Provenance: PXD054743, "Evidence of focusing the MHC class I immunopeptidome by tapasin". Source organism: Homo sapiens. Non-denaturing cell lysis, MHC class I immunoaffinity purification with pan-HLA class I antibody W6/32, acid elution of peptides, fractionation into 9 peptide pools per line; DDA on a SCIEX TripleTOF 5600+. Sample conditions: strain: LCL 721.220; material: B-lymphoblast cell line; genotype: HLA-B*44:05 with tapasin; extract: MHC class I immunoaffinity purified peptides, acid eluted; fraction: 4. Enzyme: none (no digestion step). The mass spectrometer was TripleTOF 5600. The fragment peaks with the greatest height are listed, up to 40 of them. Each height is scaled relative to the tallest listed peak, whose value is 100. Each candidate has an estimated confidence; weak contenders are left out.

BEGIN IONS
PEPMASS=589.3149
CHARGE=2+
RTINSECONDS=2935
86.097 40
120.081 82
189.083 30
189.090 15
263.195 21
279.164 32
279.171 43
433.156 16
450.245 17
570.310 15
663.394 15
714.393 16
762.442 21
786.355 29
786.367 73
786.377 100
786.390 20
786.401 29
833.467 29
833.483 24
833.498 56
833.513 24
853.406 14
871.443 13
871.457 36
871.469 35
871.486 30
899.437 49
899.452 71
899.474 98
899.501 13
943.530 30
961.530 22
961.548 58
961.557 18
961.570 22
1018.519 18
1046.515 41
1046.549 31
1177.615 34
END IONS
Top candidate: SEQAVRDIFI
ID confidence: high
PTMs: none; Monoisotopic mass: 1176.6139 Da; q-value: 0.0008; Protein match: Peroxisomal ATPase PEX1 (PEX1, O43933); Residues: 918-927; Organism: Homo sapiens; Measured neutral mass: 1176.615 Da; Order taken from the database: S1-E2, R6-D7
Fragment ions:
- L/I immonium, 86.10
- F immonium, 120.08
- a2, 189.09
- y2, 279.17
- y5, 663.39
- y6, 762.44
- b7, 786.38
- y7, 833.48
- a8, 871.46
- b8, 899.45
- y8-H2O, 943.53
- y8, 961.55
- b9, 1046.52
- prec, 1177.62